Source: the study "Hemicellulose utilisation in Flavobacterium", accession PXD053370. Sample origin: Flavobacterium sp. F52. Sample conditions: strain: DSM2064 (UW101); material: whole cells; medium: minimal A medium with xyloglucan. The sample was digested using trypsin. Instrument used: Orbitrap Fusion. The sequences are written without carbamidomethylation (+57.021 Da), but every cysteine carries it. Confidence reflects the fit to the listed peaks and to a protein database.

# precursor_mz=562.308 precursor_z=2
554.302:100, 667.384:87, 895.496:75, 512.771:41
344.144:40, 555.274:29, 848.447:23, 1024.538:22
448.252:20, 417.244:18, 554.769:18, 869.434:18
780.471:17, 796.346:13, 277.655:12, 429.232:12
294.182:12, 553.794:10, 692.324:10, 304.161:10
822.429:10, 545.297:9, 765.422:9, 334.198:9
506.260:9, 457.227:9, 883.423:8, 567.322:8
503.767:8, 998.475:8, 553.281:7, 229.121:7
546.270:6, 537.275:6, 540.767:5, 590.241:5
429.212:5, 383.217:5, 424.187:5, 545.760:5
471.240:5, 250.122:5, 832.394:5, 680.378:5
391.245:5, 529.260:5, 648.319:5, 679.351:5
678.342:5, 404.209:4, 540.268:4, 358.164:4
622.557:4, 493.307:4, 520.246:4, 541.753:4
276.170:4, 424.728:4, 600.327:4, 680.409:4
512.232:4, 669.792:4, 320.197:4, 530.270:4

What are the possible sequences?
VEDILHLER
Est. probability: 99%

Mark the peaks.
277.655 -> y4^2 | 304.161 -> y2 | 334.198 -> y5^2 | 344.144 -> b3 | 417.244 -> y3 | 429.232 -> a4 | 448.252 -> y7^2 | 457.227 -> b4 | 471.240 -> internal EDIL | 503.767 -> y8-H2O^2 | 512.771 -> y8^2 | 537.275 -> y4-NH3 | 553.794 -> prec-NH3^2 | 554.302 -> y4 | 667.384 -> y5 | 780.471 -> y6 | 895.496 -> y7 | 1024.538 -> y8

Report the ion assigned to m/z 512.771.
For m/z 512.771, the assignment is y8^2: the last 8 residues (EDILHLER), charge 2+.

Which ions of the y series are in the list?
y2, y3, y4, y5, y6, y7 and y8.